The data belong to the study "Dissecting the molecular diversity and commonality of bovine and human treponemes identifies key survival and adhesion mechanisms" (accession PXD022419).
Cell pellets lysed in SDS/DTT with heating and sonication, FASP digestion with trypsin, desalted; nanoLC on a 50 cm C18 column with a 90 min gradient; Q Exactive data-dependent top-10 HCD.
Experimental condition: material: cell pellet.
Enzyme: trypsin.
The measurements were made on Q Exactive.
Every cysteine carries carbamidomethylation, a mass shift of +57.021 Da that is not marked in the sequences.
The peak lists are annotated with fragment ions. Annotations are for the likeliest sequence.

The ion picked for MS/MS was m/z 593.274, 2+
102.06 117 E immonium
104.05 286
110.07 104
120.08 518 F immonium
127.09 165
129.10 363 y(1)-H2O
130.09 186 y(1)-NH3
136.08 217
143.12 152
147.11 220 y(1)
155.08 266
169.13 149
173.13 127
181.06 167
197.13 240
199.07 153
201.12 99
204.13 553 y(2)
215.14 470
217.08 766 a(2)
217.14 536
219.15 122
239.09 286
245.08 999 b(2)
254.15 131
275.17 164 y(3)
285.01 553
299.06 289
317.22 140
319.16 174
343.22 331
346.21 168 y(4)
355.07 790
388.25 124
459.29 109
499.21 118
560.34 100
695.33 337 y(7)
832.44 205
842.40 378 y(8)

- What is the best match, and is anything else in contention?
  DEVFSFDAAGK
Confidence in the match: 0.99
Probably mixed in: EITDSLDAVGNTTAAIGK, 3+, precursor 592.64. Ions: y(3) 317.22, y(4) 388.25, y(5) 459.29, y(6) 560.34, y(9) 832.44